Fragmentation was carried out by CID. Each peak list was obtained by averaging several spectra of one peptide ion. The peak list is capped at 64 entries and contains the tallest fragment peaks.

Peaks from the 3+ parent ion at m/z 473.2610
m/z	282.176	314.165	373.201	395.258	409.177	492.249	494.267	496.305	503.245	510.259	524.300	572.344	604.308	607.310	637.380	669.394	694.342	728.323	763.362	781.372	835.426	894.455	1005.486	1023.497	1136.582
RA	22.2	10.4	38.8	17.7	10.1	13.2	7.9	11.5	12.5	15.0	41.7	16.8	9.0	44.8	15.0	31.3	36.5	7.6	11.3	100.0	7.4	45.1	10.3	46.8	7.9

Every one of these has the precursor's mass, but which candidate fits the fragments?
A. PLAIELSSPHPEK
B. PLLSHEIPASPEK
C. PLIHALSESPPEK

A, sequence PLAIELSSPHPEK.

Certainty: 0.99
Annotation: 781.372: y7+, 1023.497: y9+, 894.455: y8+, 607.310: y5+, 524.300: b5+, 373.201: y3+, 694.342: y6+, 282.176: b3+, 395.258: b4+, 637.380: b6+, 510.259: y4+, 492.249: y4-H2O+, 503.245: y9-H2O++, 496.305: a5+, 763.362: y7-H2O+, 314.165: internal-AIE, 1005.486: y9-H2O+, 409.177: internal-SSPH, 604.308: y11++, 1136.582: y10+